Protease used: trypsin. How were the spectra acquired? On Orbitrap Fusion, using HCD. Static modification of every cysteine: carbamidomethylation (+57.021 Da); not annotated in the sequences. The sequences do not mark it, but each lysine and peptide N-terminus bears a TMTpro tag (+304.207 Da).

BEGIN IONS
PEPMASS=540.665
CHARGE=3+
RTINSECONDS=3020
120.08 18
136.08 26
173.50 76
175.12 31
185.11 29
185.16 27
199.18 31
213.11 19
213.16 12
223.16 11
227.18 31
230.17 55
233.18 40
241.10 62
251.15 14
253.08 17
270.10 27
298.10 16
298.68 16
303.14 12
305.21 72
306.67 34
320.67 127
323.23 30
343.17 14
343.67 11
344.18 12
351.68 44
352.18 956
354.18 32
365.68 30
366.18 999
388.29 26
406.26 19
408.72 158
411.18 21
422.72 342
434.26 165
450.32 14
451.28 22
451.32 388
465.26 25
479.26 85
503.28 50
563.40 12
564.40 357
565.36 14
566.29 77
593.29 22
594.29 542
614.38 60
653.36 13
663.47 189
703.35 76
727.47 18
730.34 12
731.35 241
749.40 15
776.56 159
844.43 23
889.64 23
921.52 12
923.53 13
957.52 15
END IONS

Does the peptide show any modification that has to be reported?
No, none.

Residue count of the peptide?
8 residues in total.

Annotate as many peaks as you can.
y1 +K = 451.32; y2 +L = 564.40; y3 +V = 663.47; y4 +L = 776.56; y5 +L = 889.64; b1 +E = 434.26; b2 +C = 594.29; b3 +H = 731.35; b3++ = 366.18; b4 +L = 844.43; b4++ = 422.72; b5 +L = 957.52; b5++ = 479.26; a1 = 406.26; a2 = 566.29; a3 = 703.35; int. LV-CO = 185.16; int. LL-CO = 199.18; int. LV = 213.16; int. HL-CO = 223.16; int. LL = 227.18; int. HL = 251.15; int. CH-CO = 270.10; int. CH = 298.10; int. CHL = 411.18; whole tag = 305.21

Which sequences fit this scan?
ECHLLVLK, probability 99%

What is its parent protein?
CCR4-NOT transcription complex, subunit 1 (Cnot1, G3V7M0), residues 1686 to 1693.

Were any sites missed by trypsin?
Missed sites: 0.

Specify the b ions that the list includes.
b1, b2, b3, b4 and b5.

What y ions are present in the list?
y1, y2, y3, y4 and y5.